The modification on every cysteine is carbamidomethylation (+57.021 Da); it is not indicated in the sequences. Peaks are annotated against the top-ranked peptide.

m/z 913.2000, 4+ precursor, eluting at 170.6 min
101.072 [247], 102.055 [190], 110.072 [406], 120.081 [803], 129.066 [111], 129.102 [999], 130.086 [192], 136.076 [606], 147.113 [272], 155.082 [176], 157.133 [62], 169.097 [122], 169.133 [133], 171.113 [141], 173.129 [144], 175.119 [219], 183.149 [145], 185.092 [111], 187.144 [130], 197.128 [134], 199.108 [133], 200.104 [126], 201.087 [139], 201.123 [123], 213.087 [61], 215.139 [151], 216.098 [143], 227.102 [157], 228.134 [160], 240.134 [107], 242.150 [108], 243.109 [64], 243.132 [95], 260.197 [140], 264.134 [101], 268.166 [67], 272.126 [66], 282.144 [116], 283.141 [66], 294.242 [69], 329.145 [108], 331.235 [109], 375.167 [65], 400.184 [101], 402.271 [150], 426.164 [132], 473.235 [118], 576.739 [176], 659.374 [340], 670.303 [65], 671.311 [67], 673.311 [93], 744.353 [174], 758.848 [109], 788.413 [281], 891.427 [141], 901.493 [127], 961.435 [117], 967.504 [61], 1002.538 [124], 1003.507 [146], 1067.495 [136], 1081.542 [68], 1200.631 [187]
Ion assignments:
147.113	y1 +K
260.197	y2 +I
331.235	y3 +A
402.271	y4 +A
659.374	y7 +GAE
788.413	y8 +E
901.493	y9 +L
1002.538	y10 +T
1200.631	y12 +PT
473.235	b4
673.311	b6 +AE
744.353	b7 +A
891.427	b8 +F
129.102	y1-H2O
130.086	y1-NH3
272.126	int. AEA
329.145	int. QAE
400.184	int. QAEA
101.072	imm. Q
102.055	imm. E
110.072	imm. H
120.081	imm. F
136.076	imm. Y
Interpretation: DTKQAEAFLNNQEYVLAHTEM[+15.9949]PTTLEGAEAAIK
Conf.: 90%
Runners-up: -
Modified residues: oxidation on M21 | Theoretical neutral mass: 3648.7618 Da | Bond coverage: 13 of 32 | Residues whose order the peaks leave open: D1-Q4, A5-E6, L9-M21, P22-T23, G27-E29

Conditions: Species of origin: Homo sapiens. Sample conditions: material: peripheral blood mononuclear cells; treatment: untreated control; extract: nuclear proteins; method: Q Exactive LC-MS/MS. The digestion used trypsin. These are HCD spectra.